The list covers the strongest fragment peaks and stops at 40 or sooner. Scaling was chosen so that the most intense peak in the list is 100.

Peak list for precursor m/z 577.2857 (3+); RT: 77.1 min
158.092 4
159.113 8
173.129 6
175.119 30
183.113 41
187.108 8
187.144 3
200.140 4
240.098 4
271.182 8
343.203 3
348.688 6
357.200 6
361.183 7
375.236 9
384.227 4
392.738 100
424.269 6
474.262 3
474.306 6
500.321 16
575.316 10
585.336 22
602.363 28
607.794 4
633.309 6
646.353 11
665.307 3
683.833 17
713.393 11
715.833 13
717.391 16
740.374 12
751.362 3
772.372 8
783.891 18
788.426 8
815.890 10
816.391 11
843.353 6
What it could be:
- VSITDSAM(+15.99)VAAATLADR with a sodium ion in place of a proton (+21.982 Da); the site is not settled	0.90
Measured neutral mass: 1728.835 Da
Assignments: y1-NH3 = 158.09 | a2 = 159.11 | y1 = 175.12 | b2 = 187.11 | y3 = 361.18 | y4 = 474.26 | y5 = 575.32 | y13-CH4SO²⁺ = 633.31 | y6 = 646.35 | y13²⁺ = 665.31 | y14-CH4SO²⁺ = 683.83 | y14²⁺ = 715.83 | y7 = 717.39 | y15-CH4SO²⁺ = 740.37 | y15²⁺ = 772.37 | y16-CH4SO²⁺ = 783.89 | y8 = 788.43 | y16²⁺ = 815.89 | y16²⁺ 13C = 816.39 | b8 = 843.35

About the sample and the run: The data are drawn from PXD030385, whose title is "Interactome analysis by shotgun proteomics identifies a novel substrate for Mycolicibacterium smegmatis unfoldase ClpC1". The sample was sourced from Mycolicibacterium smegmatis MC2 155. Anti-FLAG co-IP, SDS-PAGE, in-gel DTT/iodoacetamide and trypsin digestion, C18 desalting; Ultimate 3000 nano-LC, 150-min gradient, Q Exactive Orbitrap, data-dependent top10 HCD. Digestion of the proteins employed trypsin. Spectrometer: Q Exactive.